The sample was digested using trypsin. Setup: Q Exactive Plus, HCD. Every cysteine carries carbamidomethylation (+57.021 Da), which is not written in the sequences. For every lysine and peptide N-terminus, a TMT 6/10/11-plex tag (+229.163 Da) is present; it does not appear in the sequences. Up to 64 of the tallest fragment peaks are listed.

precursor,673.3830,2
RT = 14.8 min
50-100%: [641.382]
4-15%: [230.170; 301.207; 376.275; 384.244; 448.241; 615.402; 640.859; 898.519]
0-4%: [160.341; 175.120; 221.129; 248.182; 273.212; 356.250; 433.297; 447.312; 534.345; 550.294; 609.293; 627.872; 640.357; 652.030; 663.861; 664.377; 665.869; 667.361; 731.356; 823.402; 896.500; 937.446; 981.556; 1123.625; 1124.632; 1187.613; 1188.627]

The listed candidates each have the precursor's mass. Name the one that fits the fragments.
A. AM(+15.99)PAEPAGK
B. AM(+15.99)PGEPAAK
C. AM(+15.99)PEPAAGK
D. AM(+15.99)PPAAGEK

The answer is AM(+15.99)PGEPAAK, option B. b and y ion matches: 5 for A, 7 for B, 5 for C and 4 for D.

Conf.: 0.99
Labelled peaks: 230.170 is whole tag | 273.212 is a1 | 301.207 is b1 | 376.275 is y1 | 384.244 is b2-CH4SO | 447.312 is y2 | 448.241 is b2 | 615.402 is y4 | 641.382 is parent-CH4SO²⁺ | 664.377 is parent-H2O²⁺ | 667.361 is b5-CH4SO | 731.356 is b5 | 898.519 is y7 | 981.556 is y8-CH4SO